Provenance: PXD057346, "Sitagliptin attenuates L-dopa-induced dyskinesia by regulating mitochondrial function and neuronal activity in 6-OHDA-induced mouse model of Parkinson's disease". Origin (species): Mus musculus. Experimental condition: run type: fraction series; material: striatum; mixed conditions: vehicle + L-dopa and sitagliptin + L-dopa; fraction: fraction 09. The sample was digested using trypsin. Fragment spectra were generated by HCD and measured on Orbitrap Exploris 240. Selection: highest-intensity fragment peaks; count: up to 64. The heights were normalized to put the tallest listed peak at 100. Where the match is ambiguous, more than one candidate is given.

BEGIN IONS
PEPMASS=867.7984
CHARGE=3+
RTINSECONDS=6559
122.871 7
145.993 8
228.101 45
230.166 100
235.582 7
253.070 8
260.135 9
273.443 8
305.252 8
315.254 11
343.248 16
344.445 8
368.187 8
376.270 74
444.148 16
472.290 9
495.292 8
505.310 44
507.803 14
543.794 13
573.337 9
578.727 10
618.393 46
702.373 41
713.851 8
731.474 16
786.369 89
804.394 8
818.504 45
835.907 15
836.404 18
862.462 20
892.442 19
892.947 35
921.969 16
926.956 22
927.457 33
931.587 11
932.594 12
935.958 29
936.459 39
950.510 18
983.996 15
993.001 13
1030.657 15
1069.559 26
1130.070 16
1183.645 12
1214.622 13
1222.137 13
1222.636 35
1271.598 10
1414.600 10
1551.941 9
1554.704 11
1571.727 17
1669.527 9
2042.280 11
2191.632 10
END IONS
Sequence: [TMT6plex]-IETELRDIC[Carbamidomethyl]N[Ammonia-loss]DVLSLLEK[TMT6plex] (70%); or anything else (30%)
Identified fragments: 230.166: tag ion, 315.254: a1, 343.248: b1, 376.270: y1, 472.290: b2, 505.310: y2, 543.794: b7^2, 573.337: b3, 618.393: y3, 702.373: b4, 731.474: y4, 786.369: b11^2, 818.504: y5, 835.907: b12^2, 836.404: b12^2 M+1, 892.442: b13^2, 892.947: b13^2 M+1, 926.956: b14-18^2, 927.457: b14-18^2 M+1, 931.587: y6, 932.594: y6 M+1, 935.958: b14^2, 936.459: b14^2 M+1, 950.510: y14^2, 1030.657: y7, 1069.559: b7-17, 1130.070: y17^2, 1554.704: b11-17, 1571.727: b11